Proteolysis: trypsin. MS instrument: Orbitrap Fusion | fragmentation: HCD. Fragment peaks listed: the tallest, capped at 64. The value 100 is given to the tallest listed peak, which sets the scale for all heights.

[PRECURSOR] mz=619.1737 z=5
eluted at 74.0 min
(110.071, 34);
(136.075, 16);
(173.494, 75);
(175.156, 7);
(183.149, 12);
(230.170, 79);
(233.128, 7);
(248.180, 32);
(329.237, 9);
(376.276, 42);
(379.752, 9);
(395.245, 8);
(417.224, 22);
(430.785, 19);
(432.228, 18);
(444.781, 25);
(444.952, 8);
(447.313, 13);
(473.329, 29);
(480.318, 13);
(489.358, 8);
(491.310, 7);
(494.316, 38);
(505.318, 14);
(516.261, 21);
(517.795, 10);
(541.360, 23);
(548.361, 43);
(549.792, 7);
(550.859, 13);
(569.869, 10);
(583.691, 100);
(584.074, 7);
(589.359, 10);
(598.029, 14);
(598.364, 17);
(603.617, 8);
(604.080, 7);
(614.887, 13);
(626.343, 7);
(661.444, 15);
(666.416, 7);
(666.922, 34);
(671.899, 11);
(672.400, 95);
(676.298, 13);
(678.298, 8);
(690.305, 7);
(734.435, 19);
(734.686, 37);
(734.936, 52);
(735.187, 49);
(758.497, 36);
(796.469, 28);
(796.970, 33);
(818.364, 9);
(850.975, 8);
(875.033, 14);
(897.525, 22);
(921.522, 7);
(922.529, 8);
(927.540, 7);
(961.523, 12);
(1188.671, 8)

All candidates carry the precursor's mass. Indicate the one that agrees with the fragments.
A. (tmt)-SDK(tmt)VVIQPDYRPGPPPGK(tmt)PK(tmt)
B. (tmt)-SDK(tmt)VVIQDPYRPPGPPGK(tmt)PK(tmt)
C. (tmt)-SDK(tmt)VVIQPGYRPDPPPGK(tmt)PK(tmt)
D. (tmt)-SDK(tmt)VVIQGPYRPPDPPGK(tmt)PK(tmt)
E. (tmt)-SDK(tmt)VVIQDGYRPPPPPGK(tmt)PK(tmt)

B, peptide (tmt)-SDK(tmt)VVIQDPYRPPGPPGK(tmt)PK(tmt). Match counts for b and y ions: 11 for A, 15 for B, 9 for C, 9 for D and 12 for E.

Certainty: near certain, 99%
Fragment assignments:
376.276	y1
473.329	y2
541.360	y6^2
569.869	y7^2
666.922	y9^2
444.952	y9^3
875.033	y12^2
583.691	y12^3
432.228	b2
395.245	b3^2
444.781	b4^2
494.316	b5^2
550.859	b6^2
614.887	b7^2
672.400	b8^2
417.224	int PYR
136.075	imm. Y
230.170	cleaved tag